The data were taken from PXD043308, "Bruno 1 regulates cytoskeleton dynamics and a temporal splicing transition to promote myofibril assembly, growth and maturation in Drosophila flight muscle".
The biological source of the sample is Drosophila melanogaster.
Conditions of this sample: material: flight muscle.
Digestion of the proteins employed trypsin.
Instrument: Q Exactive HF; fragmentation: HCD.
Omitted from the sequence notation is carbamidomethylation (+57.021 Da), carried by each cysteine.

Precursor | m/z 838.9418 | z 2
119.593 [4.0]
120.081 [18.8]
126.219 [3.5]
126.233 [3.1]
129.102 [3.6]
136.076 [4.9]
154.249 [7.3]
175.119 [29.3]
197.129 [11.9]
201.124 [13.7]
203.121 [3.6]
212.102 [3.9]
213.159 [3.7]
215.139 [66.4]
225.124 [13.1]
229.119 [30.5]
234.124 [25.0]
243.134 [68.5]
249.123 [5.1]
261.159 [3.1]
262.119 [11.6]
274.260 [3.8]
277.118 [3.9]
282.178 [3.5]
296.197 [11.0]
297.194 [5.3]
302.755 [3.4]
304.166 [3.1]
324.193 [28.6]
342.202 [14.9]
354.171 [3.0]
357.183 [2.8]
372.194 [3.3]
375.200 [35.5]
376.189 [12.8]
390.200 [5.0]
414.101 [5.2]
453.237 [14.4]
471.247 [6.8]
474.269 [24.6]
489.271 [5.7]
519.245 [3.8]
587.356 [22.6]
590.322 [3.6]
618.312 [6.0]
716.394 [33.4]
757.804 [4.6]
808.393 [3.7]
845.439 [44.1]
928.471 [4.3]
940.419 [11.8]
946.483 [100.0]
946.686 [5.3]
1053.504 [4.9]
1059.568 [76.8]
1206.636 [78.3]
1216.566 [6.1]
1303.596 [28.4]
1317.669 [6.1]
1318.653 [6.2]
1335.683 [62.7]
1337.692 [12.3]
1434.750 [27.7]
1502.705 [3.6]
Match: ELVEFLTEEIVAER
Estimated confidence: 99%
Other contenders: nothing close
Calculated monoisotopic mass: 1675.8669 Da | Precursor mass error: +1.3 ppm | Explained intensity: 81% | Measured neutral mass: 1675.869 Da | Order not fixed by the main ion series: E1-L2
Identified fragments: y8 = 946.483 | y10 = 1206.636 | y9 = 1059.568 | b2 = 243.134 | a2 = 215.139 | y11 = 1335.683 | y7 = 845.439 | y3 = 375.200 | y6 = 716.394 | internal-VE = 229.119 | y1 = 175.119 | b3-H2O = 324.193 | y12 = 1434.750 | y4 = 474.269 | y5 = 587.356 | imm. F = 120.081 | b3 = 342.202 | b4-H2O = 453.237 | internal-VE-CO = 201.124 | b2-H2O = 225.124 | internal-VEF = 376.189 | b4 = 471.247 | y11-NH3 = 1318.653 | y11-H2O = 1317.669 | b5 = 618.312 | internal-LVEF = 489.271 | internal-EF-CO = 249.123 | internal-EFL = 390.200 | y8-H2O = 928.471 | internal-EF = 277.118 | internal-LV = 213.159 | a5 = 590.322 | internal-EFL-H2O = 372.194 | y2 = 304.166 | internal-FL = 261.159 | y3-H2O = 357.183